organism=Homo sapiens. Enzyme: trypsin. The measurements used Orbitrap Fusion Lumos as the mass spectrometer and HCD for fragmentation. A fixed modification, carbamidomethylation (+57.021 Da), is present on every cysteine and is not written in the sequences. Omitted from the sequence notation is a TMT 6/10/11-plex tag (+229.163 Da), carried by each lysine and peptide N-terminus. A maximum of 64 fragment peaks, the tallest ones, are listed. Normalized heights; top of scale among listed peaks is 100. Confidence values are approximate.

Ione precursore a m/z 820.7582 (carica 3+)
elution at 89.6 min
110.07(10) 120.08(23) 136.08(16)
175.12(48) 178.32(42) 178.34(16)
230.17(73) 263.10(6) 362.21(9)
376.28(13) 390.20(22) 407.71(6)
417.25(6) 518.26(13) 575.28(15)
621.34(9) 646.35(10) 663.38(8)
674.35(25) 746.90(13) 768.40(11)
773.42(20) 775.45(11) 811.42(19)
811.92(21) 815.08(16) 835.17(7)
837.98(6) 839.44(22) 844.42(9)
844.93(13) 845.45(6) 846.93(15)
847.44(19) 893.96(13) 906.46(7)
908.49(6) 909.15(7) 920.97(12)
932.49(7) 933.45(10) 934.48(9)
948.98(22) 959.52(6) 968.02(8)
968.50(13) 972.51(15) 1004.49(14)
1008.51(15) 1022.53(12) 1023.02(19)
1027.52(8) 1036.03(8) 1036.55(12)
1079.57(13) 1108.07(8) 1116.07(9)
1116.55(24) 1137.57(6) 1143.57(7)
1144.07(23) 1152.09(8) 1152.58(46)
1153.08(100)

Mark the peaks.
y(1) +R (175.12), y(3) +IE (417.25), y(5) +GF (621.34), y(6) +F (768.40), y(7) +A (839.44), y(8) +E (968.50), y(9)++ +K (663.38), y(12)++ +CAM (844.42), y(13)++ +V (893.96), y(16)++ +QGV (1036.03), b(1) +C (390.20), b(2) +Q (518.26), b(3) +G (575.28), b(4) +V (674.35), b(5) +V (773.42), b(6) +C (933.45), b(7) +A (1004.49), b(9)++ +MK (746.90), b(10)++ +E (811.42), b(11)++ +A (846.93), b(13)++ +FG (948.98), b(14)++ +F (1022.53), b(16)++ +IE (1143.57), y(14)-H2O++ (934.48), y(16)-NH3++ (1027.52), a(1) (362.21), precursor-NH3+++ (815.08), immonium F (120.08), cleaved tag (230.17), b(10)++ isotope (811.92), b(11)++ isotope (847.44)

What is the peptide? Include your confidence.
CQGVVCAMKEAFGFIER
Conf.: 0.99